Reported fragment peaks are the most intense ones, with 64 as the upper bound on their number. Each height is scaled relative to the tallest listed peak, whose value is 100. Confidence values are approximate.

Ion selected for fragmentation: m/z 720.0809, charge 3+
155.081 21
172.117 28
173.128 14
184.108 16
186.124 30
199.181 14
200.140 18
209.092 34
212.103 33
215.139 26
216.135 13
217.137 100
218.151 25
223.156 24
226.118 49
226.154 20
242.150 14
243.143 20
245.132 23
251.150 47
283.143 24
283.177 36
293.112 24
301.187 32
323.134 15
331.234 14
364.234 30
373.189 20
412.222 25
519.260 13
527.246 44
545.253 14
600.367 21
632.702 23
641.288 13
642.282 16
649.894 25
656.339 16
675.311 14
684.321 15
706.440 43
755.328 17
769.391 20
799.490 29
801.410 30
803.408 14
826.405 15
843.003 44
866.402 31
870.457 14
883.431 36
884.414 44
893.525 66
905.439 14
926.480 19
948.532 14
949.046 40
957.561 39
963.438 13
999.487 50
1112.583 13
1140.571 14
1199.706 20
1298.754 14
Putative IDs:
  MLQTSSVLVSGLRGLGVEIAK | 90%
PTMs: none
Matched intensity: 34%
Cleavages seen: 9 of 20
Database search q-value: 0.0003
Species: Mus musculus
Order not shown by the fragments: M1-L2, S6-V7, S10-E18, A20-K21
Labelled peaks: 218.151 [y2]; 331.234 [y3]; 1199.706 [y12]; 600.367 [y12 2+]; 1298.754 [y13]; 649.894 [y13 2+]; 706.440 [y14 2+]; 799.490 [y16 2+]; 843.003 [y17 2+]; 893.525 [y18 2+]; 957.561 [y19 2+]; 245.132 [b2]; 373.189 [b3]; 200.140 [y2-H2O]; 948.532 [y19-H2O 2+]; 949.046 [y19-NH3 2+]; 217.137 [a2]

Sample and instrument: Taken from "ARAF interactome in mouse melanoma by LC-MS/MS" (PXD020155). The sample originates from Mus musculus. Sample conditions: strain: NRAS-mutated mouse melanoma cells; material: cultured melanoma cells; medium: HAM F-12 with 10% fetal bovine serum; extract: anti-ARAF immunoprecipitation, on-bead tryptic digest. Enzymatic digestion was performed using trypsin. Mass spectrometer Q Exactive HF-X, fragmentation HCD.